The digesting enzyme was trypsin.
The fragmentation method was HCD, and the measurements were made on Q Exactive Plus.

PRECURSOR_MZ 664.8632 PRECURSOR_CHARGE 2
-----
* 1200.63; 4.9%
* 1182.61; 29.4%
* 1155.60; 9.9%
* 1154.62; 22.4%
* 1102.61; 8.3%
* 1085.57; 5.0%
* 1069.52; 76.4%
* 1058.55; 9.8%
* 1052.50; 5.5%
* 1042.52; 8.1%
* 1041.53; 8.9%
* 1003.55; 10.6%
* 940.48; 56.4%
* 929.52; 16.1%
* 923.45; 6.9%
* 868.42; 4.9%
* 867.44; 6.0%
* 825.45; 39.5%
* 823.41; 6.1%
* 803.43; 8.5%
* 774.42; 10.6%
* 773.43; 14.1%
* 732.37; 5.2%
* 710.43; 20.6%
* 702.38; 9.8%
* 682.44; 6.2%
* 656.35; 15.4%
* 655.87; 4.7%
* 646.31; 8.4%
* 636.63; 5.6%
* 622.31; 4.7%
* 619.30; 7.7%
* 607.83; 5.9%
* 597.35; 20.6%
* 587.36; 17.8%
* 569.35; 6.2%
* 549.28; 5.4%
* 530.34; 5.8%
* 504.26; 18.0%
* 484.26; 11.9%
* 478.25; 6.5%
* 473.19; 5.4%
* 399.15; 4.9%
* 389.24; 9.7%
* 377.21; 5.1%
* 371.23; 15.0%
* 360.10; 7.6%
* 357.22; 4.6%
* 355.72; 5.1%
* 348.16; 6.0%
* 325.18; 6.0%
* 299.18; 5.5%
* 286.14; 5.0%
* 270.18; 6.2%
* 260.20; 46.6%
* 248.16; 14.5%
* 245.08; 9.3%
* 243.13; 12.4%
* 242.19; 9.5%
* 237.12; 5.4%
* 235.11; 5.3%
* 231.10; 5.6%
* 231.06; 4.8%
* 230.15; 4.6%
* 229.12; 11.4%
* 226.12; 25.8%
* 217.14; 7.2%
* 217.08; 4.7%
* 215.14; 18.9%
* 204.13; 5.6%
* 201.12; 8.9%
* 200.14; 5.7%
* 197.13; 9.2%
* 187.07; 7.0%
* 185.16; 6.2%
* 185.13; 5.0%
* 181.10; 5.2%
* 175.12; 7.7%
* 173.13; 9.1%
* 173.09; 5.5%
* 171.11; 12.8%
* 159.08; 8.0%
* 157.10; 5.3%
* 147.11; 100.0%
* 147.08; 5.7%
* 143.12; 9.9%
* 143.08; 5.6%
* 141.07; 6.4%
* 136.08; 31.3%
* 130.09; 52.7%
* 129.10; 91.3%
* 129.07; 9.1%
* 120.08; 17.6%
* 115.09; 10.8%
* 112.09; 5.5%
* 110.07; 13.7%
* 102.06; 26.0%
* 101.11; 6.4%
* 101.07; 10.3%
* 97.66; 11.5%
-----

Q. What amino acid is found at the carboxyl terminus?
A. Residue: lysine (K).

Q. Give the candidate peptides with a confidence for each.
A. RAQQIIDDELK
Assignment confidence: 0.99

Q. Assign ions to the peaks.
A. 101.07 is imm(Q) | 101.11 is imm(K) | 102.06 is imm(E) | 112.09 is imm(R-NH3) | 129.10 is y1-H2O | 130.09 is y1-NH3 | 147.11 is y1 | 201.12 is internal-ID-CO | 215.14 is internal-EL-CO | 217.08 is internal-DE-CO | 229.12 is internal-ID | 231.06 is internal-DD | 242.19 is y2-H2O | 243.13 is internal-EL | 245.08 is internal-DE | 260.20 is y2 | 299.18 is b5++ | 355.72 is b6++ | 360.10 is internal-DDE | 371.23 is y3-H2O | 389.24 is y3 | 473.19 is internal-IDDE | 478.25 is y8-H2O++ | 484.26 is b4 | 504.26 is y4 | 569.35 is a5 | 597.35 is b5 | 619.30 is y5 | 656.35 is p-NH3++ | 682.44 is a6 | 710.43 is b6 | 732.37 is y6 | 825.45 is b7 | 923.45 is b8-NH3 | 940.48 is b8 | 1041.53 is a9 | 1052.50 is b9-NH3 | 1069.52 is b9 | 1182.61 is b10